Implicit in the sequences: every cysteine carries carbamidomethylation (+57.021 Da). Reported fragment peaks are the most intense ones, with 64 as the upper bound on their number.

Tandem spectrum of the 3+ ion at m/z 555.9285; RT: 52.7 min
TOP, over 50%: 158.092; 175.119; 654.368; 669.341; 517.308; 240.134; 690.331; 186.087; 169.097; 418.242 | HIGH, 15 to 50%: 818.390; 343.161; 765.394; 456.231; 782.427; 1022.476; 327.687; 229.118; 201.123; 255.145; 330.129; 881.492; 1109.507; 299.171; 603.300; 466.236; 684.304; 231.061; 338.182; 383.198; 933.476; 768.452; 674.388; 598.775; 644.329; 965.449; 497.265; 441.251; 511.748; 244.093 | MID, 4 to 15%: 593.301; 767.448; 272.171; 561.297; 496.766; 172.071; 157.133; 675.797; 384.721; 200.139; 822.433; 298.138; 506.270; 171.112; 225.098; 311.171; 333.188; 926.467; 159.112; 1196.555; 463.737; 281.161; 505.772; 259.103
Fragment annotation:
158.09: a2
175.12: y1
186.09: b2
259.10: int(GNS)
281.16: b3-H2O
299.17: b3
338.18: y2
466.24: y3
511.75: y8++
598.78: y10++
603.30: y4
675.80: y12-NH3++
684.30: y12++
690.33: y5
818.39: y6
965.45: y7
1022.48: y8
1109.51: y9
1196.56: y10
Proposed sequence: NALGNSSGFQSHQYR - 99%
PTMs: none | Mass error: -1.1 ppm

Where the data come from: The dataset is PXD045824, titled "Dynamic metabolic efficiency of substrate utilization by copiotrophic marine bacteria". The study covers Alteromonas macleodii and Ruegeria pomeroyi DSS-3. Sample details: strain: DSS-3; material: cells; medium: acetate. The peptides result from digestion with trypsin. Note that the instrument was Orbitrap Fusion.